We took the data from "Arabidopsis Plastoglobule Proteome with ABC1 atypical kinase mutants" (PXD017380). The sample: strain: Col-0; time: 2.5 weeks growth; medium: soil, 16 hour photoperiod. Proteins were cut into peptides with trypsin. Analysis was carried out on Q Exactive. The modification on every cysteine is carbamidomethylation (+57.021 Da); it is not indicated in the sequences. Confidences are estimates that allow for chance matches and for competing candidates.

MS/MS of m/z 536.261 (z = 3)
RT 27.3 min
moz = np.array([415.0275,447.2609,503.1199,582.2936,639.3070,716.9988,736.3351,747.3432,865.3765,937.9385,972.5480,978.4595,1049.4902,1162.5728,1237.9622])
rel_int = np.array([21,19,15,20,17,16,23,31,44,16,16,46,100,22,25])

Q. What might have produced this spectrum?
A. ISEDIALECEGKDK
How sure: 99%

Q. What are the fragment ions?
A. 1049.4902: y9 | 978.4595: y8 | 865.3765: y7 | 747.3432: y13²⁺ | 736.3351: y6 | 1162.5728: y10 | 447.2609: y4 | 639.3070: y11²⁺